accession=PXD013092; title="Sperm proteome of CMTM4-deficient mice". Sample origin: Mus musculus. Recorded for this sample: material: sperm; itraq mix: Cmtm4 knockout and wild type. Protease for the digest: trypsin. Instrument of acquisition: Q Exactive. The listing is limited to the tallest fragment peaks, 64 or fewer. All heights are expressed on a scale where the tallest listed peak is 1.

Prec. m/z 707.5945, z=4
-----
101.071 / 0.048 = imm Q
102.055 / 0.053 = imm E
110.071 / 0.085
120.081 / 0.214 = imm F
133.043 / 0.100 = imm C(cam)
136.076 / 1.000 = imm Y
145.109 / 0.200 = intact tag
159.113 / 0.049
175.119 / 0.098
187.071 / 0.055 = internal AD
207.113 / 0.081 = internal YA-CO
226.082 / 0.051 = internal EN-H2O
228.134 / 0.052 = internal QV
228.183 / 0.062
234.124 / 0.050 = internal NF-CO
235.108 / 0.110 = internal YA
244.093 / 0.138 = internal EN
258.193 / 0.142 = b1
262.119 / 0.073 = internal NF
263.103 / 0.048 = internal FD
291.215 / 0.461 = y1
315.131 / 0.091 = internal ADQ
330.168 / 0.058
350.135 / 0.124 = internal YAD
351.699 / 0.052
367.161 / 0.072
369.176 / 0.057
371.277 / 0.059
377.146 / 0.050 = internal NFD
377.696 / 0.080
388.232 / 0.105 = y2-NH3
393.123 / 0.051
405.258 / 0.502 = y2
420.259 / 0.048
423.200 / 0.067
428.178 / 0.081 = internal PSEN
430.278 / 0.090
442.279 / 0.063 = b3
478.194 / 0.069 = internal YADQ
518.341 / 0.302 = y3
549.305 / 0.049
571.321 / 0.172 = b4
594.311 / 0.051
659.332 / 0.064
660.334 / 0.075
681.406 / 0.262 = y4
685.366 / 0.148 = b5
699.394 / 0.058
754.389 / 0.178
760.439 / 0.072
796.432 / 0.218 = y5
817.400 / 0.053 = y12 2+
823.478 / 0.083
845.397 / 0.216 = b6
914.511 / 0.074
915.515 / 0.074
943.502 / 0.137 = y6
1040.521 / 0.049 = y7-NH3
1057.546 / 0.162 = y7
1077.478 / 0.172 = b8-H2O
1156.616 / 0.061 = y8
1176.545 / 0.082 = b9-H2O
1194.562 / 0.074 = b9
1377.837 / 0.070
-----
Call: [iTRAQ4plex]-IPSENC[Carbamidomethyl]YSVYADQVNFDYLNK[iTRAQ4plex]
Probability: 99%
Mods: an iTRAQ 4-plex tag on the N-terminus, carbamidomethylation on C6 and an iTRAQ 4-plex tag on K21
Calculated mass: 2826.3414 Da
Share of listed intensity explained: 77%
Organism: Mus musculus
Observed mass: 2826.349 Da